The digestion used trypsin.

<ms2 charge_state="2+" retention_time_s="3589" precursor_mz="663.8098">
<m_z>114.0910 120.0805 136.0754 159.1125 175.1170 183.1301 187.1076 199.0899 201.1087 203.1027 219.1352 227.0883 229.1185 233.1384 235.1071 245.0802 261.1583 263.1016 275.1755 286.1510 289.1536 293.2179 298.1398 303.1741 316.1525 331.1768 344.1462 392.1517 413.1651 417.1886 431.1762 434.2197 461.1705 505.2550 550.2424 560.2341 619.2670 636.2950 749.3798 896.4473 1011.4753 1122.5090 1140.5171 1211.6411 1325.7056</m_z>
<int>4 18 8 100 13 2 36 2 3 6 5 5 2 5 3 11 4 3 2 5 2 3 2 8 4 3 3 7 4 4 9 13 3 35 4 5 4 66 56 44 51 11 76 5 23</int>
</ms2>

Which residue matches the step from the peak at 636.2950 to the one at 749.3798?
The spacing comes out at 113.0848. That corresponds to leucine or isoleucine (L/I), residue mass 113.0841.

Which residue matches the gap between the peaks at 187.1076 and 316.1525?
Taking the difference yields 129.0449, in agreement with glutamate (E), residue mass 129.0426.

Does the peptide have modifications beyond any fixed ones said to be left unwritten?
No, there is none to report.

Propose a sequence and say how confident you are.
SVEDFLMAMQR
Certainty: 0.99

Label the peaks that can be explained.
159.1125: a2
1140.5171: y9
636.2950: y5
749.3798: y6
1011.4753: y8
896.4473: y7
187.1076: b2
505.2550: y4
120.0805: imm F
175.1170: y1
434.2197: y3
1122.5090: y9-H2O
431.1762: b4
303.1741: y2
286.1510: y2-NH3
560.2341: b5-H2O
261.1583: int FL
316.1525: b3
417.1886: y3-NH3
413.1651: b4-H2O
619.2670: y5-NH3
263.1016: int DF
235.1071: int DF-CO
344.1462: int VED
229.1185: int VE
298.1398: b3-H2O

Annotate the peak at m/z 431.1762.
The ion at m/z 431.1762 is b4, corresponding to the first 4 residues (SVED), charge 1+.

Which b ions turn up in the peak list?
b2, b3 and b4.

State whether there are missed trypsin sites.
No.